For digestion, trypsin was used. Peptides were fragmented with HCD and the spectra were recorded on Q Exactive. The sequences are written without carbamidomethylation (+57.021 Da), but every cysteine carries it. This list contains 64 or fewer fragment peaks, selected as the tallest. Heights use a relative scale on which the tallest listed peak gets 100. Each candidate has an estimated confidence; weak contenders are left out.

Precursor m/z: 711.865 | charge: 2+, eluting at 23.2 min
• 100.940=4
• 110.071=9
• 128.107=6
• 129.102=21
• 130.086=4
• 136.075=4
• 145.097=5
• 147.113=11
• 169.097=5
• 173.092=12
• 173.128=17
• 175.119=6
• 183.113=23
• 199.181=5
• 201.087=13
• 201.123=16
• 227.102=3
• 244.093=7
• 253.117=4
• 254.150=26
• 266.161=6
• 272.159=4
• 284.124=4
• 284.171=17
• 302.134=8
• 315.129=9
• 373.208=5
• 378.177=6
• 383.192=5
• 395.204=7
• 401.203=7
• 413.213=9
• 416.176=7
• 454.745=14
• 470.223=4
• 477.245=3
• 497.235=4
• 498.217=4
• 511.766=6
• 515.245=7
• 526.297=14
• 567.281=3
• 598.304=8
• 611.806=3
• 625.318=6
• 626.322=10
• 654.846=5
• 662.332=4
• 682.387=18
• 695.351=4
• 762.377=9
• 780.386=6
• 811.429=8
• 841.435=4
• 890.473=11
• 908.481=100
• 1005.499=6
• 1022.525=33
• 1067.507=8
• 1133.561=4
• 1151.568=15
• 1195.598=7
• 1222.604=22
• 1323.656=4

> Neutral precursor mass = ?
Using (m/z − 1.00728) × 2, the mass is 1421.715 Da.

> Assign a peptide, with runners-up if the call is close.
{"VTAENPEGVIEHK": "99%"}

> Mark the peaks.
- y(1)+, 147.113
- y(2)+, 284.171
- y(3)+, 413.213
- y(4)+, 526.297
- y(6)+, 682.387
- y(7)+, 811.429
- y(8)+, 908.481
- y(8)++, 454.745
- y(9)+, 1022.525
- y(9)++, 511.766
- y(10)+, 1151.568
- y(11)+, 1222.604
- y(11)++, 611.806
- y(12)+, 1323.656
- y(12)++, 662.332
- b(2)+, 201.123
- b(3)+, 272.159
- b(4)+, 401.203
- b(5)+, 515.245
- y(1)-H2O+, 129.102
- y(1)-NH3+, 130.086
- y(2)-H2O+, 266.161
- y(3)-H2O+, 395.204
- y(8)-H2O+, 890.473
- y(9)-NH3+, 1005.499
- y(10)-H2O+, 1133.561
- y(10)-H2O++, 567.281
- b(2)-H2O+, 183.113
- b(3)-H2O+, 254.150
- b(4)-H2O+, 383.192
- b(5)-H2O+, 497.235
- b(5)-NH3+, 498.217
- a(2)+, 173.128
- a(4)+, 373.208
- int(TA-CO), 145.097
- int(TA), 173.092
- int(AE), 201.087
- int(PE), 227.102
- int(EN), 244.093
- int(PEG), 284.124
- int(TAE), 302.134
- int(AEN), 315.129
- int(TAEN), 416.176
- int(PEGVIE), 625.318
- Imm-H, 110.071